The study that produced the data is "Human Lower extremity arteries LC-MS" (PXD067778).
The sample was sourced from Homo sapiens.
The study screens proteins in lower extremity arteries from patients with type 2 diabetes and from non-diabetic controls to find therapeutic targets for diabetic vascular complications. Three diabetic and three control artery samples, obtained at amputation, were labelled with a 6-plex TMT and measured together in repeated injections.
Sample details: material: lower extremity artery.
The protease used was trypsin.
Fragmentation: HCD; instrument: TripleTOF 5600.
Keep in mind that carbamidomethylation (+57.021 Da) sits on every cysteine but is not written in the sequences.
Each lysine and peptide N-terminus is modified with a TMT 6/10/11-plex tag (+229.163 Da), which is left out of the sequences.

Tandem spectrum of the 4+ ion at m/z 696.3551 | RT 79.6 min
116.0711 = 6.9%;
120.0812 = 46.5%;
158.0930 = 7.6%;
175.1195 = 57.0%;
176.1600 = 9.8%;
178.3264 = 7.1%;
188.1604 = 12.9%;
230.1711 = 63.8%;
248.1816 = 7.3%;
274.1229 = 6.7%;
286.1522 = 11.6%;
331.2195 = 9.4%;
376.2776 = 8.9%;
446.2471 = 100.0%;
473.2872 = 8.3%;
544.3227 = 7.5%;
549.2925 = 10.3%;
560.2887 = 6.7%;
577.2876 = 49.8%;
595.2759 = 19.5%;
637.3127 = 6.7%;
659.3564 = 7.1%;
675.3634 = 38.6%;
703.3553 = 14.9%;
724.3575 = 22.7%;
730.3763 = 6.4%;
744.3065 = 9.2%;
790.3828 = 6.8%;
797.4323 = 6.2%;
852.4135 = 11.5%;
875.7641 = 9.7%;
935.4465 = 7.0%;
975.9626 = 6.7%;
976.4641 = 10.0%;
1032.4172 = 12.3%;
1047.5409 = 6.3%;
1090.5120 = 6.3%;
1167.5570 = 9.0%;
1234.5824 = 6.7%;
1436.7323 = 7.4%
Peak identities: 175.12 is y1 +R; 473.29 is y4 +AVQ; 544.32 is y5 +A; 675.36 is y6 +M; 797.43 is y12^2+; 331.22 is b1 +T; 446.25 is b2 +D; 577.29 is b3 +M; 724.36 is b4 +F; 852.41 is b5 +Q; 158.09 is y1-NH3; 286.15 is y2-NH3; 935.45 is b6-H2O; 549.29 is a3; 274.12 is internal-MAA; 659.36 is internal-EGKD; 120.08 is immonium F; 230.17 is intact tag
Peptide call: TDMFQTVDLFEGKDMAAVQR and a sodium ion in place of a proton (+21.982 Da), position not fixed by the fragments
Reliability: 90%
Next best: none
Species: Homo sapiens
Neutral mass: 2781.391 Da